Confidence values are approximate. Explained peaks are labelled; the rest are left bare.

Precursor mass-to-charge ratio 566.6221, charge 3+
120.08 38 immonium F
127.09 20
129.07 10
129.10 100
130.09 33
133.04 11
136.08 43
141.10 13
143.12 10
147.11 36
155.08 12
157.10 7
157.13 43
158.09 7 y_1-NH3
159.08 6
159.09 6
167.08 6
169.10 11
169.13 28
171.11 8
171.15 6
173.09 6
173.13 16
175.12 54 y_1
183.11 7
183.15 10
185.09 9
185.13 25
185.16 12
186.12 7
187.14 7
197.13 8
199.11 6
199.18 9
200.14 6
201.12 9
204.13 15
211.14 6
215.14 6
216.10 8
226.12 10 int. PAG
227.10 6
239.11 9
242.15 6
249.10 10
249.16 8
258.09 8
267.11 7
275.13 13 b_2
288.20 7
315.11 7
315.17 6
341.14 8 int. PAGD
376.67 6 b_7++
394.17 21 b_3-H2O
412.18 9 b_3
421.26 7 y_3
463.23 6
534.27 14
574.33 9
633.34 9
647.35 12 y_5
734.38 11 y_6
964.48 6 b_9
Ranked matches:
  HHHPAGDLVSPEFVR (very strong)
Modified residues: none
Formula: C76H112N24O21
Precursor error: +0.6 ppm
Intensity explained: 22%
Bond coverage: 7 of 14
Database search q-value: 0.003
Measured neutral mass: 1696.844 Da
Order not fixed by the main ion series: P4-D7, L8-V9, P11-E12, F13-V14

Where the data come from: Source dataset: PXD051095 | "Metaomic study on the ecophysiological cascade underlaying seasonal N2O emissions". Experimental condition: organism: wastewater treatment plant microbial community; extract: total protein, tryptic peptides. Digestion was done with trypsin. Instrument: Q Exactive Plus; fragmentation: HCD.